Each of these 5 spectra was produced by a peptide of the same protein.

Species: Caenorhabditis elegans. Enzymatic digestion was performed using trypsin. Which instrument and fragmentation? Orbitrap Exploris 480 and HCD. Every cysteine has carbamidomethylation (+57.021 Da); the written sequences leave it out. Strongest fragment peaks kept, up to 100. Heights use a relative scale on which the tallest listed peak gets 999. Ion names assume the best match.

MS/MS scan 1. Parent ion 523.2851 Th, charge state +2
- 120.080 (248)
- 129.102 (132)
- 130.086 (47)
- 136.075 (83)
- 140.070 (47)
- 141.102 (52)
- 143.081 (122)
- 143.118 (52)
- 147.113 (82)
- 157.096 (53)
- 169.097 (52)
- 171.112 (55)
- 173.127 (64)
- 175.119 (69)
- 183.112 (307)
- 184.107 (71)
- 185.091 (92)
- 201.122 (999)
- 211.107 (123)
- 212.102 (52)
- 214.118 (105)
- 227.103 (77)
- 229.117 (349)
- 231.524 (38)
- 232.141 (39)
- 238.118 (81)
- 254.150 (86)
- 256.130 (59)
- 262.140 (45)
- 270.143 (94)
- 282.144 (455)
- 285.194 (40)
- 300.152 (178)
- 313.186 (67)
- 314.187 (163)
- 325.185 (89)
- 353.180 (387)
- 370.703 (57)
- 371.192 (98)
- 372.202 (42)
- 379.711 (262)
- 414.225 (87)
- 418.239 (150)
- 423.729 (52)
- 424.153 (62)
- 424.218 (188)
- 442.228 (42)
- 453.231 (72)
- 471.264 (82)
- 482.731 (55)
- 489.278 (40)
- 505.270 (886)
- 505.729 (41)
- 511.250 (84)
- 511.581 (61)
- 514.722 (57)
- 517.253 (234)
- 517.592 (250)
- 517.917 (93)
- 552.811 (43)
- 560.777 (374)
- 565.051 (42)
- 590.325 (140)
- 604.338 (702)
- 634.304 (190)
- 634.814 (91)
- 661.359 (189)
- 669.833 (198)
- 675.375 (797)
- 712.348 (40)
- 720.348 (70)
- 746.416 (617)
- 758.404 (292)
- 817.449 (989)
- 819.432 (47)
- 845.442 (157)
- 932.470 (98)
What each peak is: 175.12 is y1 | 232.14 is y2 | 418.24 is y4 | 505.27 is y5 | 604.34 is y6 | 675.38 is y7 | 746.42 is y8 | 817.45 is y9 | 229.12 is b2 | 300.15 is b3 | 371.19 is b4 | 442.23 is b5 | 211.11 is b2-H2O | 282.14 is b3-H2O | 353.18 is b4-H2O | 424.22 is b5-H2O | 201.12 is a2 | 129.10 is internal VG-CO | 143.08 is internal AA | 143.12 is internal VA-CO | 157.10 is internal VG | 171.11 is internal VA | 214.12 is internal AAA | 313.19 is internal VAAA
Proposed peptide: EVAAAVSSVGR (high)

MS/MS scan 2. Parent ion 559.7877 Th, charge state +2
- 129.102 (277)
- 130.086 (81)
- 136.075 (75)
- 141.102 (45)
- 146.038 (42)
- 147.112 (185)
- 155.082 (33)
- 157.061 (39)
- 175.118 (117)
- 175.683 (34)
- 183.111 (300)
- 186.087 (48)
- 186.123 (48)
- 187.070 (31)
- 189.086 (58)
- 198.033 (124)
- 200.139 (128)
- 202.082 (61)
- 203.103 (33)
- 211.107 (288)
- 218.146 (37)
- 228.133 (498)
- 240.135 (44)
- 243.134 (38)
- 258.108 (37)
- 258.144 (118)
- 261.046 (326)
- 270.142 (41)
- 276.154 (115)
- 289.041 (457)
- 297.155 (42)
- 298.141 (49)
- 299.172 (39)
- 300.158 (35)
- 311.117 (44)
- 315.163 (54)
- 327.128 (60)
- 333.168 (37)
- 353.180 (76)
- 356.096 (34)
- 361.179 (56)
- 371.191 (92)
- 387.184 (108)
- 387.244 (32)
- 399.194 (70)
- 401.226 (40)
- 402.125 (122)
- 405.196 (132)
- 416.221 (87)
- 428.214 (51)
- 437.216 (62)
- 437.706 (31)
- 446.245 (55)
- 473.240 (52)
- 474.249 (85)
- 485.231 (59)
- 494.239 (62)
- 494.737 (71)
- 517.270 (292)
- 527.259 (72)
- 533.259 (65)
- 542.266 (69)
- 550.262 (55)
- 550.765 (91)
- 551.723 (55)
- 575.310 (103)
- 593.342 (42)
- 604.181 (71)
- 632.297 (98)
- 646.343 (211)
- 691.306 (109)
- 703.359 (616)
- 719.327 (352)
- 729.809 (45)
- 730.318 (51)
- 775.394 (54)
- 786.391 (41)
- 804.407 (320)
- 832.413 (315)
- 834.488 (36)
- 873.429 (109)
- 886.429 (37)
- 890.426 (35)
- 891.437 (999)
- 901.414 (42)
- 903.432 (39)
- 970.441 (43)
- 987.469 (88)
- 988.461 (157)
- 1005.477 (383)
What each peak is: 147.11 is y1 | 276.15 is y2 | 405.20 is y3 | 646.34 is y5 | 703.36 is y6 | 804.41 is y7 | 891.44 is y8 | 1005.48 is y9 | 228.13 is b2 | 315.16 is b3 | 129.10 is y1-H2O | 130.09 is y1-NH3 | 258.14 is y2-H2O | 387.18 is y3-H2O | 786.39 is y7-H2O | 873.43 is y8-H2O | 437.22 is y8-H2O^2+ | 437.71 is y8-NH3^2+ | 987.47 is y9-H2O | 988.46 is y9-NH3 | 494.24 is y9-H2O^2+ | 211.11 is b2-NH3 | 297.16 is b3-H2O | 298.14 is b3-NH3 | 200.14 is a2 | 186.09 is internal GQ | 189.09 is internal ST | 202.08 is internal NS | 243.13 is internal LE | 299.17 is internal GQL | 353.18 is internal QLE-H2O | 371.19 is internal QLE | 428.21 is internal GQLE | 494.74 is y9-H2O^2+ M+1
Proposed peptide: LNSTGQLEEK (high)

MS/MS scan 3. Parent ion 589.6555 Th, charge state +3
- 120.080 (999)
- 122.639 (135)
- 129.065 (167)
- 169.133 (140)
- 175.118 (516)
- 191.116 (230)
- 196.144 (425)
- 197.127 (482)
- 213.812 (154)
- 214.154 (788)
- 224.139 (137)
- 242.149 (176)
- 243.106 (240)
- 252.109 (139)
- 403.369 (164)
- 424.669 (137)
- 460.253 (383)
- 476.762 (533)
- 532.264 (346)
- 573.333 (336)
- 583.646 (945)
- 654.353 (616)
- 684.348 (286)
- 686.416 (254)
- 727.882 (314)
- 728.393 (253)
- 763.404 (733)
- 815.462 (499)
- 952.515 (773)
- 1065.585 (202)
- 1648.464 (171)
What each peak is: 175.12 is y1 | 573.33 is y5 | 686.42 is y6 | 815.46 is y7 | 1065.59 is y9 | 727.88 is y12^2+ | 763.40 is y13^2+ | 242.15 is b2 | 460.25 is b4 | 952.52 is b8 | 476.76 is b8^2+ | 654.35 is b11^2+ | 224.14 is b2-H2O | 684.35 is b6-H2O | 532.26 is b9-H2O^2+ | 214.15 is a2 | 583.65 is parent-H2O^3+ | 243.11 is internal NQ | 120.08 is immonium F
Proposed peptide: QIAFNQIHEILGIDR (high)

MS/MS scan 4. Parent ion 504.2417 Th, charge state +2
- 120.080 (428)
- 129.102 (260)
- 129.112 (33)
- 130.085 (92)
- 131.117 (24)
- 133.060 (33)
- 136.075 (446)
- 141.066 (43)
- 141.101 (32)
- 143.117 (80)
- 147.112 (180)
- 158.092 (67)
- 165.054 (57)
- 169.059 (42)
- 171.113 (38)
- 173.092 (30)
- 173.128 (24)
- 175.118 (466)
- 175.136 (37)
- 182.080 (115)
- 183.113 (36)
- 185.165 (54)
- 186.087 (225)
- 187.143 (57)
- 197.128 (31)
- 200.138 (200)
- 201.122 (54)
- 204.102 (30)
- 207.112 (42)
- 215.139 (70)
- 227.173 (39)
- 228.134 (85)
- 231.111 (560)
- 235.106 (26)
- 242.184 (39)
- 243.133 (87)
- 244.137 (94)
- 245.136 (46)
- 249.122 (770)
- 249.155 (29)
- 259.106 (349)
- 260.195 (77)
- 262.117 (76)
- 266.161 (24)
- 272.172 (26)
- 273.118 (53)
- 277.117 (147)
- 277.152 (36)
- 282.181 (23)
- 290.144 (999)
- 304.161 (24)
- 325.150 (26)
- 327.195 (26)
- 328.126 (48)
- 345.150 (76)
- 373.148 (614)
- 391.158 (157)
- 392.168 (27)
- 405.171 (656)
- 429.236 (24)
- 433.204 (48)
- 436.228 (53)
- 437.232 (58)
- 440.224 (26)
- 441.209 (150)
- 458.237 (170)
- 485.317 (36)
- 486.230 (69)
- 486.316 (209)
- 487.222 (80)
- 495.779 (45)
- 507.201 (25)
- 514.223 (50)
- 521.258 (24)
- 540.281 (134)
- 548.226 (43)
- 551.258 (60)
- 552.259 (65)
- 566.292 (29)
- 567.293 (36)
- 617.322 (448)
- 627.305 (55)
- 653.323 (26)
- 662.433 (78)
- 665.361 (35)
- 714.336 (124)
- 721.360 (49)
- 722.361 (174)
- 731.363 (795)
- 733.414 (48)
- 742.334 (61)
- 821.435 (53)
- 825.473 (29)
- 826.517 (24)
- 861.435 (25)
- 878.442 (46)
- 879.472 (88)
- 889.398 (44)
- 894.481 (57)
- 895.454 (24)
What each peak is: 175.12 is y1 | 290.14 is y2 | 405.17 is y3 | 617.32 is y5 | 731.36 is y6 | 277.12 is b2 | 391.16 is b3 | 158.09 is y1-NH3 | 273.12 is y2-NH3 | 714.34 is y6-NH3 | 259.11 is b2-H2O | 373.15 is b3-H2O | 486.23 is b4-H2O | 249.12 is a2 | 200.14 is internal NI-CO | 228.13 is internal NI | 262.12 is internal FN | 120.08 is immonium F | 129.11 is immonium R
Proposed peptide: EFNIVDDR (high)

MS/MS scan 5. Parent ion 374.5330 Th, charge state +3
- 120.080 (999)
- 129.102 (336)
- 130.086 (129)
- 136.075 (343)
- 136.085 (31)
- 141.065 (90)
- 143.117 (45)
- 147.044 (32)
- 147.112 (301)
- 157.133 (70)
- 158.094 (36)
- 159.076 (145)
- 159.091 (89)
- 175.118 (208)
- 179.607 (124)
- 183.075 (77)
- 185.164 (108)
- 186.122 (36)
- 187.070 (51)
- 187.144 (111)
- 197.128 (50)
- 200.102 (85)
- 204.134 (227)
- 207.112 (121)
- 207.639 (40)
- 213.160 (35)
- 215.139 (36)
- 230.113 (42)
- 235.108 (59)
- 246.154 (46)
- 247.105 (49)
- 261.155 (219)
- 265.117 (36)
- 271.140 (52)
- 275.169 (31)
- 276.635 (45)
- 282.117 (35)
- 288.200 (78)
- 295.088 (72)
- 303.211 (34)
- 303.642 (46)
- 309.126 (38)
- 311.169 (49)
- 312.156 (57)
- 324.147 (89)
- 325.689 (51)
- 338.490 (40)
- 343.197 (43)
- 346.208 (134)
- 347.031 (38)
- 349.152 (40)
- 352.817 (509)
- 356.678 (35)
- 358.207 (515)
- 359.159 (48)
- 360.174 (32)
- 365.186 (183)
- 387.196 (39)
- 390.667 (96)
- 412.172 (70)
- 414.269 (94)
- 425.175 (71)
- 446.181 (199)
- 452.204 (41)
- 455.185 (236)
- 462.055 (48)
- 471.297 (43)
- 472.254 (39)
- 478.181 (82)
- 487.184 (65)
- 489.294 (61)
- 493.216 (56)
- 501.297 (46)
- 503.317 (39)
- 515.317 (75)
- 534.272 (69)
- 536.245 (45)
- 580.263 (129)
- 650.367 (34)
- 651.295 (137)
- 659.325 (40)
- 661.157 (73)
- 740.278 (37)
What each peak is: 147.11 is y1 | 204.13 is y2 | 261.16 is y3 | 358.21 is y4 | 179.61 is y4^2+ | 471.30 is y5 | 324.15 is b2 | 452.20 is b3 | 580.26 is b4 | 651.30 is b5 | 129.10 is y1-H2O | 130.09 is y1-NH3 | 186.12 is y2-H2O | 282.12 is b4-NH3^2+ | 159.09 is immonium W
Proposed peptide: WHQQALPGGK (high)

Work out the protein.
DZF domain-containing protein (zfr-1, E9RKC7).

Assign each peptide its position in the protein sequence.
WHQQALPGGK (236-245), LNSTGQLEEK (261-270), EVAAAVSSVGR (273-283), EFNIVDDR (410-417), QIAFNQIHEILGIDR (702-716).

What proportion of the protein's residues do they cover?
covered=54; length=764 residues; coverage=7%